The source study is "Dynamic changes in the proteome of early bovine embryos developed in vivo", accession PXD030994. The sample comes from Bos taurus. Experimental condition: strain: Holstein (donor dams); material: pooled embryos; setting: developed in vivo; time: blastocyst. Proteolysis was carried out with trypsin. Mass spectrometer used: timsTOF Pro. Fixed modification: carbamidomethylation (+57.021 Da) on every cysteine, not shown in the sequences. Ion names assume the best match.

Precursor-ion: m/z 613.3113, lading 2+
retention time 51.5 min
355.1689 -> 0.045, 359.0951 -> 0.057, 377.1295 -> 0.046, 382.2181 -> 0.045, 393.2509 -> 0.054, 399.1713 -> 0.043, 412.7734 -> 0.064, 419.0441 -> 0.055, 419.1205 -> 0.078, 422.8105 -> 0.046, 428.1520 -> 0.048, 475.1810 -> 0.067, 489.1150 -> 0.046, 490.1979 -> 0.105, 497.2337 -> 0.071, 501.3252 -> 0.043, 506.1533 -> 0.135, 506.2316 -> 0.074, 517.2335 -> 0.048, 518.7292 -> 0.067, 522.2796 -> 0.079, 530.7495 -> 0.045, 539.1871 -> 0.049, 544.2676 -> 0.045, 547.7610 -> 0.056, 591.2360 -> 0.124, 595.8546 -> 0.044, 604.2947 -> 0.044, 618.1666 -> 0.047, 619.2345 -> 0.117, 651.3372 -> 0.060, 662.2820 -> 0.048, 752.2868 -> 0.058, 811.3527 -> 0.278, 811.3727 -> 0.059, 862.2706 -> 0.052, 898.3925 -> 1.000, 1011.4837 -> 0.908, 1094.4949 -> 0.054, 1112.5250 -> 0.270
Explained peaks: y3+ (393.2509), y5+ (651.3372), y6+ (811.3727), y7+ (898.3925), y8+ (1011.4837), y9+ (1112.5250), y8-H2O++ (497.2337), y9-H2O++ (547.7610), p-H2O++ (604.2947), internal LSCE (490.1979), internal SCEE (506.1533)
Best hit: LTLSCEEFVK (prob. 99%)
Chemical formula: C54H88N12O18S | Calculated monoisotopic mass: 1224.6060 Da | Precursor error: +1.6 ppm | Matched intensity: 59% | Cleavages seen: 6 of 9 | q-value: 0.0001 | Order not fixed by the main ion series: F8-K10